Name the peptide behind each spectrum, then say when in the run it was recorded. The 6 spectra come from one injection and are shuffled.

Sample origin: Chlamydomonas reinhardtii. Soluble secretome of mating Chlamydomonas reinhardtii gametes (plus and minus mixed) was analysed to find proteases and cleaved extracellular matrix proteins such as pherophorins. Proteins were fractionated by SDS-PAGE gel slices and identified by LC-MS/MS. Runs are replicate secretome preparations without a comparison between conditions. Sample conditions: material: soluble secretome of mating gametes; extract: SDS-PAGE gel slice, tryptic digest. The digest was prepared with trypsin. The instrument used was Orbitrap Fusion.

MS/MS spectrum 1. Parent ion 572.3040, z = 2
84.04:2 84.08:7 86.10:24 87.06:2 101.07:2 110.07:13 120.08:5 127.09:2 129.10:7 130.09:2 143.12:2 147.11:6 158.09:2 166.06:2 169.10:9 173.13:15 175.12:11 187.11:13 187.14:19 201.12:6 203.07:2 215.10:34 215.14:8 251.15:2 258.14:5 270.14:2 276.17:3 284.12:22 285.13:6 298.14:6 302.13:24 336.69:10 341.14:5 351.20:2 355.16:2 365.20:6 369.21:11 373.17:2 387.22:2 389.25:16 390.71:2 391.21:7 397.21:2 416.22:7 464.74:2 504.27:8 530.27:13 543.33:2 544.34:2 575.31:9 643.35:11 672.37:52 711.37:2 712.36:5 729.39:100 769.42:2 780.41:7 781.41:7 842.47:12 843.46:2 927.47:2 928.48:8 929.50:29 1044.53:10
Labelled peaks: y1 +R (175.12); y2 +T (276.17); y3 +L (389.25); y4 +D (504.27); y5 +A (575.31); y6 +P (672.37); y6 2+ (336.69); y7 +G (729.39); y7 2+ (365.20); y8 +L (842.47); y9 +S (929.50); y10 +D (1044.53); b2 +VD (215.10); b3 +S (302.13); y1-NH3 (158.09); y7-H2O (711.37); y7-NH3 (712.36); b3-H2O (284.12); b4-H2O (397.21); a2 (187.11); int(PA) (169.10); int(SL-CO) (173.13); int(LT-CO) (187.14); int(SL) (201.12); int(DS) (203.07); int(LT) (215.14); int(SLG) (258.14); int(GPAD) (341.14); int(DSLG) (373.17); imm. L/I (86.10)
Candidate: VDSLGPADLTR [high]
RT: 69.5 min

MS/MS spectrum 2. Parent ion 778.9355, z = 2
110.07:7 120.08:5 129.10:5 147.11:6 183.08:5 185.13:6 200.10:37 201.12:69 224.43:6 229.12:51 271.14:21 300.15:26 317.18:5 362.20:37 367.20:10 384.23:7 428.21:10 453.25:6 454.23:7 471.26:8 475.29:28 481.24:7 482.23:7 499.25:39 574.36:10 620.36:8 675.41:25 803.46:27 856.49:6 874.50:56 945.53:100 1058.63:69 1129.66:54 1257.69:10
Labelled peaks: y1 +K (147.11); y4 +GSA (362.20); y5 +L (475.29); y6 +V (574.36); y7 +T (675.41); y8 +Q (803.46); y9 +A (874.50); y10 +A (945.53); y11 +L (1058.63); y12 +A (1129.66); b2 +DI (229.12); b3 +A (300.15); b4 +Q (428.21); b5 +A (499.25); y1-H2O (129.10); y9-H2O (856.49); y13-H2O 2+ (620.36); b5-H2O (481.24); b5-NH3 (482.23); a2 (201.12); a5 (471.26); int(IA) (185.13); int(AQ) (200.10); int(AQA) (271.14); int(IAQA) (384.23)
Candidate: DIAQALAAQTVLGSAK [high]
RT: 109.7 min

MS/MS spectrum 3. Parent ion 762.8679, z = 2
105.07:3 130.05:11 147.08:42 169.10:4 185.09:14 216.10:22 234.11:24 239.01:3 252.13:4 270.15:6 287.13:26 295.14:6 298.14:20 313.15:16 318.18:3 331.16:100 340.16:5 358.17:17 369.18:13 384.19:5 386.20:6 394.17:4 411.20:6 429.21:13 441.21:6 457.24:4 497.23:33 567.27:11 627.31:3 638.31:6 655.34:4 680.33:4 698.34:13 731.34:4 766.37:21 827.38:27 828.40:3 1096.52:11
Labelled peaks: y1 +Q (147.08); y2 +S (234.11); y3 +P (331.16); y8 (827.38); y11 +PTA (1096.52); b2 +SQ (216.10); b3 +A (287.13); b4 +A (358.17); b5 +A (429.21); b7 +PT (627.31); b8 +A (698.34); y1-NH3 (130.05); y3-H2O (313.15); y4-H2O (441.21); b4-H2O (340.16); b5-H2O (411.20); b8-H2O (680.33); int(AP) (169.10); int(PS) (185.09); int(APT-H2O) (252.13); int(APT) (270.15); int(PAE) (298.14); int(APAE) (369.18); int(AQPS) (384.19); int(PAEAQ) (497.23)
Candidate: SQAAAPTAPAEAQPSQ [high]
RT: 42.7 min

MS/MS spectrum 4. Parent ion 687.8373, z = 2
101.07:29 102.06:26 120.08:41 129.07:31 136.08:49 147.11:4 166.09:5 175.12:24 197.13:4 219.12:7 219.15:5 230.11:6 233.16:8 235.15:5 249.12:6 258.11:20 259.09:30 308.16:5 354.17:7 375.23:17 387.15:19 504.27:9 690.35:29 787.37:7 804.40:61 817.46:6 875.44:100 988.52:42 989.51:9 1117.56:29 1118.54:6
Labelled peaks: y1 +R (175.12); y3 +SL (375.23); y4 +E (504.27); y5 +W (690.35); y6 +N (804.40); y7 +A (875.44); y8 +L (988.52); y9 +E (1117.56); b2 +GA (129.07); b3 +E (258.11); b4 +E (387.15); y6-NH3 (787.37); a2 (101.07); a3 (230.11); int(EE) (259.09); imm. E (102.06)
Candidate: GAEELANWESLR [high]
RT: 95.5 min

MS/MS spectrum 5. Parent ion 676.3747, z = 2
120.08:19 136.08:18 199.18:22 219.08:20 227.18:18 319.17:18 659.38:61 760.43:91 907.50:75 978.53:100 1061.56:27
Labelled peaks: y3 +GSR (319.17); y7 (659.38); y8 +T (760.43); y9 +F (907.50); y10 +A (978.53); b2 +LL (227.18); a2 (199.18); int(M[Oxidation]A) (219.08); imm. F (120.08)
Candidate: LLM[Oxidation]AFTGAVLGSR [high]
RT: 104.4 min

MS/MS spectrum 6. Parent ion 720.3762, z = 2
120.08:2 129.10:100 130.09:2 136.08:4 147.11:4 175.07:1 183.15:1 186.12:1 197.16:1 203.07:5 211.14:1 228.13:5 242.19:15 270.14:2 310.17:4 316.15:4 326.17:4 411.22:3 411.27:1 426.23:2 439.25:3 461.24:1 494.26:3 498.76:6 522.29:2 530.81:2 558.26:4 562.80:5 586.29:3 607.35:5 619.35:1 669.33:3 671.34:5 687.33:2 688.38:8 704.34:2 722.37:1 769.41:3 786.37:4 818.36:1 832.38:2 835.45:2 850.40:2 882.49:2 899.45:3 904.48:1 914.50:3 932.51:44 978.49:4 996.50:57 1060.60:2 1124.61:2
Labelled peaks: y1 +K (147.11); y2 +Y (310.17); y4 +M[Oxidation]T (558.26); y5 +I (671.34); y6 +D (786.37); y7 +L (899.45); y8 +P (996.50); y8 2+ (498.76); y9 +K (1124.61); y9 2+ (562.80); y10 2+ +L (619.35); b2 +SD (203.07); b3 +L (316.15); b7 (769.41); b8 +I (882.49); y1-H2O (129.10); y1-NH3 (130.09); y4-CH4SO (494.26); y5-CH4SO (607.35); y6-CH4SO (722.37); y7-CH4SO (835.45); y8-CH4SO (932.51); y8-H2O (978.49); y9-CH4SO (1060.60); y9-CH4SO 2+ (530.81); b4-H2O (426.23); a2 (175.07); prec-CH4SO 2+ (688.38); int(PLD) (326.17); int(PLDI) (439.25); int(PLDIM[Oxidation]) (586.29); int(PLDIM[Oxidation]T) (687.33); imm. Y (136.08)
Candidate: SDLKPLDIM[Oxidation]TYK [high]
RT: 77.0 min